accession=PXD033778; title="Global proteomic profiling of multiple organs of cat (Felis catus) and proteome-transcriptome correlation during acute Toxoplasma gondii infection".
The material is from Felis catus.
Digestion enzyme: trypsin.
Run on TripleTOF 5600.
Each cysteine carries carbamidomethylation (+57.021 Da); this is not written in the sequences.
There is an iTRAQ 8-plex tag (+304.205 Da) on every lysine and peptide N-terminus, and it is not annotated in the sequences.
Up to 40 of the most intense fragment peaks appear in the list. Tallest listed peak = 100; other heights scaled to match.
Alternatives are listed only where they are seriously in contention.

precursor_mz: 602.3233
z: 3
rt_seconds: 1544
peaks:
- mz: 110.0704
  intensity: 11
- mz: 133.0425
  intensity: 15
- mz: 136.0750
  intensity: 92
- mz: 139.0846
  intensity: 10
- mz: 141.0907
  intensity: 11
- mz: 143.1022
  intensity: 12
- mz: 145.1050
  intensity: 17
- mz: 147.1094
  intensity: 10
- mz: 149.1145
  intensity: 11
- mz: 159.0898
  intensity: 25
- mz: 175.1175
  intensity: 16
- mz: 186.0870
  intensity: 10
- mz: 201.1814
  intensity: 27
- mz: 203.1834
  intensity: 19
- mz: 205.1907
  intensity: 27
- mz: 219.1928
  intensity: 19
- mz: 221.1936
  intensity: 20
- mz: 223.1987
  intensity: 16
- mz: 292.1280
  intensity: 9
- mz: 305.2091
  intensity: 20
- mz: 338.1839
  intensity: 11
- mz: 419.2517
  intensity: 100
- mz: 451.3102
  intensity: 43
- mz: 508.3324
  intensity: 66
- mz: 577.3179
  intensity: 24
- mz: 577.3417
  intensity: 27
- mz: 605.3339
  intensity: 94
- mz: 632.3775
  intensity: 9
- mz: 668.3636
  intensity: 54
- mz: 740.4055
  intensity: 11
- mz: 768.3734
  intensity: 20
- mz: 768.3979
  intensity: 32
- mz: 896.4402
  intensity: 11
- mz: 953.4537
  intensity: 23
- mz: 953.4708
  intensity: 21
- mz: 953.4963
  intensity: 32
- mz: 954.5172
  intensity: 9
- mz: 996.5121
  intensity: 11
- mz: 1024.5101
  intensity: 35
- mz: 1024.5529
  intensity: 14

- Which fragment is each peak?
  451.3102 (y1 +K), 508.3324 (y2 +G), 668.3636 (y3 +C), 419.2517 (b1 +N), 605.3339 (b2 +W), 768.3979 (b3 +Y), 896.4402 (b4 +Q), 953.4708 (b5 +G), 1024.5101 (b6 +A), 577.3417 (a2), 740.4055 (a3), 996.5121 (a6), 186.0870 (internal QG), 292.1280 (internal YQ), 133.0425 (immonium C(cam)), 136.0750 (immonium Y), 159.0898 (immonium W), 305.2091 (tag ion)

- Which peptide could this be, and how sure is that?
  #1 NWYQGAICGK [99%]

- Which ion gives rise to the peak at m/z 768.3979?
  m/z 768.3979: b3, the first 3 residues (NWY), charge 1+.

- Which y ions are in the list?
  y1, y2 and y3.